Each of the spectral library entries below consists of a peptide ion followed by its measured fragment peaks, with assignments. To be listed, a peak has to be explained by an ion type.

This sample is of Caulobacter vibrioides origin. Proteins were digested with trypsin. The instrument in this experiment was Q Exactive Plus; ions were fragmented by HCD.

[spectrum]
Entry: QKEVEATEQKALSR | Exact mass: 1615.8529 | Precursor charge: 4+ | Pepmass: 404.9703
173.0923 (204) (internal AT)
175.1190 (198) (y1)
240.1335 (705) (b2-NH3)
262.1483 (557) (y2)
369.1745 (293) (b3-NH3)
375.2345 (410) (y3)
446.2720 (999) (y4)
466.7638 (385) (y8²⁺)
574.3666 (411) (y5)
702.4290 (213) (y6)
Match probability: 0.99